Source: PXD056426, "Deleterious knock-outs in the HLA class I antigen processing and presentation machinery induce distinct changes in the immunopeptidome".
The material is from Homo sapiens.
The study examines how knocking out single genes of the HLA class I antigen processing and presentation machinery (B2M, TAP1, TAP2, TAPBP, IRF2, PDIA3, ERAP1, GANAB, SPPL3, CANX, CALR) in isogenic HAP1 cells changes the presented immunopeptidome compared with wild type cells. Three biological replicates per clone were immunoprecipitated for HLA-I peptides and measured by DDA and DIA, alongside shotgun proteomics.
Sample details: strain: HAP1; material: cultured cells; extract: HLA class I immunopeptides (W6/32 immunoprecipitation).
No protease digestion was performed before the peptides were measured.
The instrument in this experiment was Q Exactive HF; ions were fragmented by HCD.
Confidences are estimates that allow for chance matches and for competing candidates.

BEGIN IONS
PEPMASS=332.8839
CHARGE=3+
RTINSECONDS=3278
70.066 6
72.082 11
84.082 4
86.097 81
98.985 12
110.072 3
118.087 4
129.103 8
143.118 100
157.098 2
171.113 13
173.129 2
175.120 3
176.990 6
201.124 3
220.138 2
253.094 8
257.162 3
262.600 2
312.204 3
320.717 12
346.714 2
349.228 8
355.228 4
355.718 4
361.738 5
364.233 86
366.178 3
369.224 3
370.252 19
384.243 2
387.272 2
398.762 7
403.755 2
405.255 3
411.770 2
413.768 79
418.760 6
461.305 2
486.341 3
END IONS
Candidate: GLSPRVIRV (99%)
Modified residues: none
Calculated mass: 995.6240 Da
Share of listed intensity explained: 63%
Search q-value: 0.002
Measured neutral mass: 995.630 Da
Stretches of unproven order: G1-L2, P4-R5, I7-R8
Peaks accounted for:
imm P: 70.066
imm V: 72.082
imm L/I: 86.097
y1+: 118.087
a2+: 143.118
b2+: 171.113
internal-LS-CO: 173.129
internal-LS: 201.124
y2-NH3+: 257.162
y6-NH3++: 361.738
y6++: 370.252
y3+: 387.272
y7-NH3++: 405.255
y7++: 413.768
y8-H2O++: 461.305
y4+: 486.341